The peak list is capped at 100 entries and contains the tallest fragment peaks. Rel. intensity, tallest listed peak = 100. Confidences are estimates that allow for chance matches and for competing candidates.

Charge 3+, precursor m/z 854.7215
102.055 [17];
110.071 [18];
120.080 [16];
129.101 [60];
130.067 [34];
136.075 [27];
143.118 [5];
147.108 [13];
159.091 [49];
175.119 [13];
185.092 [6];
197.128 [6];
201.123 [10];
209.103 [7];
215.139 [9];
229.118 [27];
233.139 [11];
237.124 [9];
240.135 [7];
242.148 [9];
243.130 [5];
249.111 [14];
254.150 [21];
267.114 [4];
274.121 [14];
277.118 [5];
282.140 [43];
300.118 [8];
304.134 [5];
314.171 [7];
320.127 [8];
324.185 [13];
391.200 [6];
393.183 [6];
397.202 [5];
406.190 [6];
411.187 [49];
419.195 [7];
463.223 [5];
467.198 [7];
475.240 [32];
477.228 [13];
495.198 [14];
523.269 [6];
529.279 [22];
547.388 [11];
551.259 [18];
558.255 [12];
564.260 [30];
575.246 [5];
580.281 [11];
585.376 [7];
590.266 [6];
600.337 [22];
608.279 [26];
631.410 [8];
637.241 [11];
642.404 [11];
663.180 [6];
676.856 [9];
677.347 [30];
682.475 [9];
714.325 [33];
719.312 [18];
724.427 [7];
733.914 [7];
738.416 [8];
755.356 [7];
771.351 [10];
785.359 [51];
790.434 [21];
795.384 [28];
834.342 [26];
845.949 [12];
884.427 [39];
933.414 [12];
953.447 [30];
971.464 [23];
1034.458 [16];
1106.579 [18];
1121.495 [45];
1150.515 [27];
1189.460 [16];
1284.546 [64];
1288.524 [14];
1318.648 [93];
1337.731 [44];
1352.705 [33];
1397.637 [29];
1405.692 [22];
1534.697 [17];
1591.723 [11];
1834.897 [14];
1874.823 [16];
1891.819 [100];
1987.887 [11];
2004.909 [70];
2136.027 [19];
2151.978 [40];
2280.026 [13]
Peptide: (-17.03)-QAVEFLGNEGHIYSTVDEDHYR - 0.99
Elemental formula: C113H160N30O39 | Intensity explained: 40% | Bond coverage: 16 of 21 | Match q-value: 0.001 | Observed mass: 2561.143 Da | Order taken from the database: Q1-V3, G7-E9, H20-Y21
Explained peaks: 175.12 = y1, 475.24 = y3, 590.27 = y4, 719.31 = y5, 834.34 = y6, 933.41 = y7, 467.20 = y7^2, 1034.46 = y8, 1121.50 = y9, 1284.55 = y10, 1397.64 = y11, 1534.70 = y12, 1591.72 = y13, 1891.82 = y16, 2004.91 = y17, 2151.98 = y18, 282.14 = b3, 411.19 = b4, 558.26 = b5, 971.46 = b9, 1874.82 = y16-17, 1987.89 = y17-17, 393.18 = b4-18, 953.45 = b9-18, 254.15 = a3, 102.06 = Imm-E, 110.07 = Imm-H, 120.08 = Imm-F, 136.08 = Imm-Y
Looks chimeric with: AHDGGIYAVSWSPDSTQLLSASGDK, 3+, precursor 854.74. Ions: 209.10 = b2, 477.23 = y5, 551.26 = b6, 564.26 = y6, 677.35 = y7, 714.33 = b7, 785.36 = b8, 790.43 = y8, 884.43 = b9, 1318.65 = y13, 1405.69 = y14

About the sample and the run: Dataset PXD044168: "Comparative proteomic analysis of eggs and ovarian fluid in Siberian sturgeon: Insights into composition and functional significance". Organism: Acipenser baerii. Comparative proteomic study of eggs and ovarian fluid collected from the same five hormonally stimulated Siberian sturgeon females in the spawning season. The aim was to characterise the protein composition of both materials and identify differentially abundant proteins and their functions. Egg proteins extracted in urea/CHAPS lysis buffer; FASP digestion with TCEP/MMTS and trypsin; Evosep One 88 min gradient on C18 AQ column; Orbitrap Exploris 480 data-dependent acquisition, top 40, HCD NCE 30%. Proteolysis: trypsin. Spectra were acquired on Orbitrap Exploris 480.